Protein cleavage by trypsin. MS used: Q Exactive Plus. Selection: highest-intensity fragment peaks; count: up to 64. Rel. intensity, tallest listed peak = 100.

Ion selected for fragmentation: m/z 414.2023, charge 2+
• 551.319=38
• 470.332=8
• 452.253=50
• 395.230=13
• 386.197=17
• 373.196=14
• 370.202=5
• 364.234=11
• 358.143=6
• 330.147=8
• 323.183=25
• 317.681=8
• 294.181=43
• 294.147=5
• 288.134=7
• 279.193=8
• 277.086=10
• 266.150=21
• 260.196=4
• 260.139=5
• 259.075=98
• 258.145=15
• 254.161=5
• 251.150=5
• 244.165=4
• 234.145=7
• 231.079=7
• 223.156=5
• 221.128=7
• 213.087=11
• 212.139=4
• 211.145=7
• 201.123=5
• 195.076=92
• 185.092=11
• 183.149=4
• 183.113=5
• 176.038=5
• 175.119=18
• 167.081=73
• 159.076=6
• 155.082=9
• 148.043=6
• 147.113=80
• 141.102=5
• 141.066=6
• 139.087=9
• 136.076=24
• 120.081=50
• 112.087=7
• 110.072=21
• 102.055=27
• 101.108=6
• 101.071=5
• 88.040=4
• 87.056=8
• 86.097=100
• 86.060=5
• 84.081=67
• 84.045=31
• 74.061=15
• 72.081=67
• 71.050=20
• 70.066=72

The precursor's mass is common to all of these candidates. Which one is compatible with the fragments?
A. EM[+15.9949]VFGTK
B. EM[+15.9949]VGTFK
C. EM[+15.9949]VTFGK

Which one? B, EM[+15.9949]VGTFK. Matching b and y ions: 4 for A, 6 for B and 4 for C.

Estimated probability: 0.98
Labelled peaks: y1 = 147.113, y2 = 294.181, y3 = 395.230, y4 = 452.253, y5 = 551.319, b2 = 277.086, b2-CH4SO = 213.087, b2-H2O = 259.075, b3-H2O = 358.143, a1 = 102.055, VGT internal = 258.145, V immonium = 72.081, T immonium = 74.061, E-H2O immonium = 84.045, K-NH3 immonium = 84.081, K immonium = 101.108, F immonium = 120.081